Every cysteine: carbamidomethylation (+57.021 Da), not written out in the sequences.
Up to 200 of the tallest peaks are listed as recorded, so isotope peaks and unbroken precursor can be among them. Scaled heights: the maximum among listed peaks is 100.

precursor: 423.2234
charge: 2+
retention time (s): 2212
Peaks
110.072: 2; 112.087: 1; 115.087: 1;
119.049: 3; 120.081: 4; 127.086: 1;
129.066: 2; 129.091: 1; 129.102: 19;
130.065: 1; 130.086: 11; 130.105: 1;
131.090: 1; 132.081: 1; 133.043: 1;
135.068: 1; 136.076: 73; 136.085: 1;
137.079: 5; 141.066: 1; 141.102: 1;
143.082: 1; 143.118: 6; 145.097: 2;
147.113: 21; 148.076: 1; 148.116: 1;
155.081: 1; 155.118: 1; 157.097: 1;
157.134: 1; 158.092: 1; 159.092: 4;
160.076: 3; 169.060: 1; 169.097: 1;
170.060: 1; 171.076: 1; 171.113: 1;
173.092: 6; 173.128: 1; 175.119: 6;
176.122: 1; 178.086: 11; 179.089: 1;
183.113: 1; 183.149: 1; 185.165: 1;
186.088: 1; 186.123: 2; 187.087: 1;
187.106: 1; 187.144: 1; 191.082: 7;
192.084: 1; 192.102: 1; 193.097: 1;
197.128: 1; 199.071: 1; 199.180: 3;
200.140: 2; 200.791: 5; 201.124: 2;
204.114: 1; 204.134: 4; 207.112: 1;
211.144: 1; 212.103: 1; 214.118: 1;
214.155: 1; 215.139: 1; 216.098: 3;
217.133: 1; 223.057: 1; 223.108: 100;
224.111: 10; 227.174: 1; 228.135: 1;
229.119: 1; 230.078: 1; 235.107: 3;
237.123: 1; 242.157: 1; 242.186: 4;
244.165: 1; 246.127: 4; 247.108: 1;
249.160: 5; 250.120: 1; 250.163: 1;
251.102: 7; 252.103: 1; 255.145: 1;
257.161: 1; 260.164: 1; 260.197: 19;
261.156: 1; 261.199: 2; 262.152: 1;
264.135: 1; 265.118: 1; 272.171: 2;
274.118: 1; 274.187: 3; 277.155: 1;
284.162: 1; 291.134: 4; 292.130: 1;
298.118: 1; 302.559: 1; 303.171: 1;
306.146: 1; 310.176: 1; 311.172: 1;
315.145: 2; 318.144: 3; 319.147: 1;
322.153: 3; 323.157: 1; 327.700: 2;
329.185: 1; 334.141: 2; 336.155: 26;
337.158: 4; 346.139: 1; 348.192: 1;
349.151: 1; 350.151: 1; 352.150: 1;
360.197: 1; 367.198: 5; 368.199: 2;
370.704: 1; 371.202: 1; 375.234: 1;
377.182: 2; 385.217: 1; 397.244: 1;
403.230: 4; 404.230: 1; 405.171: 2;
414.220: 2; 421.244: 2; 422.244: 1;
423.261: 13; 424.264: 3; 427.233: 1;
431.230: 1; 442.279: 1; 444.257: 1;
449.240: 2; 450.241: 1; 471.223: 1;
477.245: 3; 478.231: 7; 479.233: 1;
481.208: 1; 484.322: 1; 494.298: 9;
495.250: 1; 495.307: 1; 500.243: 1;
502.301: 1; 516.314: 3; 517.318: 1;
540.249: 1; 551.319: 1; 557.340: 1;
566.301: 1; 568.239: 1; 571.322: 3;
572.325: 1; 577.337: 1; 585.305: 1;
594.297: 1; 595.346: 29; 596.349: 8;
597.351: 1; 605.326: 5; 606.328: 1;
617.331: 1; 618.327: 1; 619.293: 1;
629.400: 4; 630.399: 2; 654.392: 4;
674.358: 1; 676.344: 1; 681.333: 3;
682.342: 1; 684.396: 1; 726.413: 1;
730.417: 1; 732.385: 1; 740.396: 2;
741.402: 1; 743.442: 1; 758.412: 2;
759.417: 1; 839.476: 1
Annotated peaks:
ion	m/z
y1 +K	147.113
y2 +L	260.197
y4 +AY	494.298
y5 +T	595.346
y6 +Y	758.412
b2 +SY	251.102
b3 +T	352.150
y1-H2O	129.102
y1-NH3	130.086
y2-H2O	242.186
y5-H2O	577.337
y6-H2O	740.396
y6-H2O++	370.704
b3-H2O	334.141
b5-H2O	568.239
a2	223.108
p-H2O++	414.220
int TA-CO	145.097
int TA-H2O	155.081
int TA	173.092
int AY-CO	207.112
int AY	235.107
int YT-CO	237.123
int YT-H2O	247.108
int YL-CO	249.160
int YT	265.118
int YL	277.155
int YTA-H2O	318.144
int YTA	336.155
int AYL	348.192
int TAYL	449.240
imm(Y)	136.076
y1-H2O M+1	130.105
y1-NH3 M+1	131.090
imm(Y) M+1	137.079
y1 M+1	148.116
a2 M+1	224.111
int YL-CO M+1	250.163
b2 M+1	252.103
y2 M+1	261.199
int YTA-H2O M+1	319.147
int YTA M+1	337.158
int TAYL M+1	450.241
y5 M+1	596.349
y5 M+2	597.351
y6-H2O M+1	741.402
y6 M+1	759.417
Interpretation: SYTAYLK [fairly confident, 95%]
PTMs: none | Chemical formula: C40H60N8O12 | Calculated mass: 844.4331 Da | Share of listed intensity explained: 61% | Bond coverage: 5 of 6 | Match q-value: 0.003 | From protein: Protein spire (GEV33_012537, A0A8J6H923) | Measured neutral mass: 844.432 Da | Residues whose order the peaks leave open: A4-Y5

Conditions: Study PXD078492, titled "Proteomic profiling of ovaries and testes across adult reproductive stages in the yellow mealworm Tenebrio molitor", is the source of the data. Species sampled: Tenebrio molitor. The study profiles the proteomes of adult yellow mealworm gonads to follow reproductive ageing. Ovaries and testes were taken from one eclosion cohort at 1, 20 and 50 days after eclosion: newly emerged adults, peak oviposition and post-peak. Recorded for this sample: material: ovary; time: 1 days post-eclosion. Protein cleavage by trypsin. Precursors were fragmented using HCD; instrument: Q Exactive HF.